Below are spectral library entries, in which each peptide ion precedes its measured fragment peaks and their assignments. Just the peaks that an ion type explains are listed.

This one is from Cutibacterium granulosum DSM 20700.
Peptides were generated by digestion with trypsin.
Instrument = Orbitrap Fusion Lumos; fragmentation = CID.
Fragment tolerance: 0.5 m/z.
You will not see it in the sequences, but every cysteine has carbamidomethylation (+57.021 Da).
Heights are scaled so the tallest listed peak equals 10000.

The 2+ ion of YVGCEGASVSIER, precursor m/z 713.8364
235.17/4031 [a2]
263.13/2756 [b2]
304.20/1863 [y2]
320.18/536 [b3]
400.24/319 [y3-NH3]
417.26/1515 [y3]
418.16/321 [y3 M+1]
452.19/674 [a4]
480.23/1141 [b4]
504.33/10000 [y4]
505.30/2083 [y4 M+1]
581.37/910 [a5]
582.90/3242 [y11^2]
591.35/534 [b5-H2O]
603.33/2913 [y5]
604.38/916 [y5 M+1]
609.31/2859 [b5]
610.25/654 [b5 M+1]
666.21/717 [b6]
690.40/8242 [y6]
691.41/1731 [y6 M+1]
705.00/2520 [parent-H2O^2]
719.41/554 [b7-H2O]
737.28/1323 [b7]
738.37/316 [b7 M+1]
761.50/1880 [y7]
762.42/640 [y7 M+1]
806.40/578 [b8-H2O]
818.50/8213 [y8]
819.52/2734 [y8 M+1]
824.38/711 [b8]
905.40/1481 [b9-H2O]
906.43/913 [b9-H2O M+1]
923.49/2202 [b9]
924.55/647 [b9 M+1]
947.61/5723 [y9]
948.62/1594 [y9 M+1]
1010.48/424 [b10]
1105.58/349 [b11-H2O]
1107.66/938 [y10]
1108.52/429 [y10 M+1]
1123.56/716 [b11]
1164.61/9722 [y11]
1165.65/5483 [y11 M+1]
1234.59/408 [b12-H2O]
1252.56/316 [b12]
Conf.: near certain, 99%

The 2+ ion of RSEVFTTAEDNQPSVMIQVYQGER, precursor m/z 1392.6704
489.31/192 [y4]
602.37/484 [b5-NH3]
751.54/247 [y6]
821.41/279 [b7]
879.46/439 [y7]
992.43/438 [y8]
1004.49/276 [b9-NH3]
1021.53/1141 [b9]
1022.47/927 [b9 M+1]
1118.48/796 [b10-H2O]
1119.60/2173 [b10-NH3]
1120.52/593 [b10-NH3 M+1]
1123.60/413 [y9]
1124.55/275 [y9 M+1]
1136.62/9946 [b10]
1137.61/5269 [b10 M+1]
1250.70/460 [b11]
1361.56/480 [b12-NH3]
1378.68/1069 [b12]
1379.66/808 [b12 M+1]
1406.77/1072 [y12]
1644.77/239 [b15-NH3]
1648.96/10000 [y14]
1649.94/7773 [y14 M+1]
1661.91/343 [b15]
1745.93/366 [y15-H2O]
1763.85/558 [y15]
1792.91/170 [b16]
1793.97/230 [b16 M+1]
1906.05/189 [b17]
1963.94/212 [y17]
Conf.: near certain, 99%

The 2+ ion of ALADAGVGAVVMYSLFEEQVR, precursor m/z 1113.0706
499.29/2989 [b6]
642.37/2527 [y5-H2O or y10-H2O^2]
655.43/3244 [b8]
660.31/5058 [y5]
726.42/2455 [b9]
807.41/10000 [y6]
808.44/2453 [y6 M+1]
920.65/7286 [y7]
924.68/4369 [b11]
1007.58/8341 [y8]
1008.52/3995 [y8 M+1]
1055.66/6328 [b12]
1170.62/8357 [y9]
1171.77/3606 [y9 M+1]
1218.68/3213 [b13]
1301.69/7519 [y10]
1302.73/6238 [y10 M+1]
1400.87/7496 [y11]
1401.74/6421 [y11 M+1]
1499.86/5358 [y12]
1565.79/2632 [b16]
1627.86/3787 [y14]
1628.86/3692 [y14 M+1]
Conf.: near certain, 99%